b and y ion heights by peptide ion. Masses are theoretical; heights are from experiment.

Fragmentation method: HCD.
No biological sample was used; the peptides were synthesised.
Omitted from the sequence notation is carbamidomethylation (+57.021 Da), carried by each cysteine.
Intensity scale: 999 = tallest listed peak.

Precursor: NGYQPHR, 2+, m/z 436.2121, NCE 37
172.072	230	b2
175.119	609	y1
312.178	130	y2
335.135	200	b3
409.231	999	y3
537.289	210	y4
700.353	120	y5
757.374	100	y6

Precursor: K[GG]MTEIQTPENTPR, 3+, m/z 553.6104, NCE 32
175.119	60	y1
272.172	60	y2
357.182	370	y6++
359.184	20	b5++
373.219	40	y3
374.186	50	b2
407.706	40	y7++
423.213	20	b6++
475.233	40	b3
487.262	190	y4
528.278	30	y9++
604.276	260	b4
616.305	180	y5
643.323	30	y11++
708.843	20	y12++
713.358	999	y6
717.360	280	b5
814.405	250	y7
845.419	90	b6
942.464	40	y8
946.466	30	b7

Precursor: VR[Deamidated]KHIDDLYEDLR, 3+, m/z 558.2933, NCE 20
175.119	20	y1
257.161	80	b2
288.203	919	y2
318.203	70	b5++
348.172	100	y5++
375.716	150	b6++
403.230	70	y3
404.714	20	y6++
433.230	170	b7++
489.772	350	b8++
522.315	10	b4
532.273	260	y4
571.304	240	b9++
576.283	50	y9++
635.825	70	b10++
644.812	40	y10++
693.338	999	b11++
695.336	330	y5
708.859	270	y11++
787.402	40	y12++
808.420	70	y6
865.453	20	b7
923.447	70	y7
978.537	30	b8

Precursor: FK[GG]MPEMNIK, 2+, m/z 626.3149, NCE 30
147.113	190	y1
260.197	60	y2
374.178	80	b5++
374.240	300	y3
390.214	300	b2
505.280	130	y4
521.254	310	b3
552.781	80	y8++
634.323	70	y5
731.376	889	y6
862.416	999	y7
992.433	70	b7
1105.517	80	b8

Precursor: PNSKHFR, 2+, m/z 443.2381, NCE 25
175.119	200	y1
212.103	539	b2
299.135	230	b3
322.187	200	y2
337.690	120	y5++
394.712	779	y6++
427.230	130	b4
459.246	699	y3
587.341	240	y4
674.373	999	y5
711.357	70	b6
788.416	669	y6

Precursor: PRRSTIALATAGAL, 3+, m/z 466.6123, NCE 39
132.102	999	y1
203.139	195	y2
254.161	33	b2
260.160	11	y3
299.675	54	b5++
356.217	54	b6++
391.735	445	b7++
410.262	22	b3
448.277	684	b8++
483.796	760	b9++
534.320	662	b10++
569.838	304	b11++
598.342	803	b5
633.867	33	b13++
782.463	54	b7
895.547	43	b8
966.584	33	b9
1067.632	11	b10
1195.691	22	b12

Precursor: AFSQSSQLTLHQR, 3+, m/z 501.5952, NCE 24
175.119	20	y1
219.113	160	b2
303.178	30	y2
306.145	30	b3
440.236	40	y3
491.775	60	y8++
535.291	270	y9++
553.320	30	y4
599.320	120	y10++
642.836	999	y11++
654.368	60	y5
716.371	50	y12++
767.452	30	y6
895.511	10	y7
982.543	10	y8
1069.575	40	y9

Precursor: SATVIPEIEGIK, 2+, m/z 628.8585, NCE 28
147.113	30	y1
159.076	80	b2
260.124	130	b3
317.218	10	y3
359.193	220	b4
393.224	70	y7++
446.261	10	y4
449.766	20	y8++
472.277	70	b5
559.345	40	y5
785.440	999	y7
898.524	330	y8
997.593	110	y9
1098.641	50	y10

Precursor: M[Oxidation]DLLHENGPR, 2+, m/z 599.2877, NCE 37
175.119	130	y1
263.070	410	b2
272.172	60	y2
329.193	90	y3
355.172	460	y6++
376.154	430	b3
411.714	120	y7++
443.236	320	y4
468.257	110	y8++
525.770	70	y9++
572.279	470	y5
709.338	999	y6
822.422	420	y7
935.506	160	y8
1050.533	70	y9

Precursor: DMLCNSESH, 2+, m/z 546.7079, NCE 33
156.077	999	y1
243.109	370	y2
247.075	629	b2
360.159	90	b3
367.132	100	y6++
372.151	90	y3
423.674	110	y7++
459.183	180	y4
573.226	370	y5
733.257	579	y6
846.341	320	y7

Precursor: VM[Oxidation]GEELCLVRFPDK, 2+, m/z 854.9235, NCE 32
147.113	240	y1
247.111	300	b2
359.193	619	y3
433.175	230	b4
506.261	200	y4
662.362	719	y5
731.872	350	y12++
761.430	330	y6
805.389	360	y13++
835.332	100	b7
874.515	310	y7
1034.545	809	y8
1147.629	480	y9
1276.672	400	y10
1405.714	130	y11
1462.736	999	y12
1562.734	120	b13